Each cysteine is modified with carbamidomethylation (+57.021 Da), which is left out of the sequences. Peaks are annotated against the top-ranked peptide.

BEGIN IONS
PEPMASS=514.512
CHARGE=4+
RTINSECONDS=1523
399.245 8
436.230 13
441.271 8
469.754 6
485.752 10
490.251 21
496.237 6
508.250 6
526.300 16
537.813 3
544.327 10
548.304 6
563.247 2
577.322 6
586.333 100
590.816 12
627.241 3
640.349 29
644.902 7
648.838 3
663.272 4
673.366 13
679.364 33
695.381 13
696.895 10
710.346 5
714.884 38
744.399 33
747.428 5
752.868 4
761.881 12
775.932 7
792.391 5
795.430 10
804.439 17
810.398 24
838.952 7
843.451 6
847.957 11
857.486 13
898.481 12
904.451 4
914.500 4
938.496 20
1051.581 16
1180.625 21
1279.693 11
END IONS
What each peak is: 640.349: y11++, 810.398: y7+, 1180.625: y10+, 938.496: y8+, 804.439: y15++, 526.300: y9++, 1051.581: y9+, 695.381: y6+, 590.816: y10++, 847.957: y16++, 1279.693: y11+, 696.895: y12++, 795.430: y15-H2O++, 838.952: y16-H2O++, 775.932: y14++, 548.304: y5+, 469.754: y8++, 792.391: y7-H2O+, 747.428: y13++
Call: ASDSSGGTLVEIKDFGDTKK (prob. 99%)
Formula: C87H143N23O34
Calculated mass: 2054.0168 Da
Matched intensity: 39%
Cleavages seen: 12 of 19
Neutral mass: 2054.019 Da
Residues the ladder does not order: A1-S4, G16-K20

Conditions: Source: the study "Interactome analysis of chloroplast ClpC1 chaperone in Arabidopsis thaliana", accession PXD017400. Taxon: Arabidopsis thaliana. Strep-Tactin XT affinity purification, SDS-PAGE, 6 gel slices per lane, in-gel trypsin digestion, nanoLC C18 100 min gradient, Q Exactive data-dependent MS/MS. Sample details: material: rosette leaf, StrepTactin affinity eluate. The digesting enzyme was trypsin. Acquired on Q Exactive.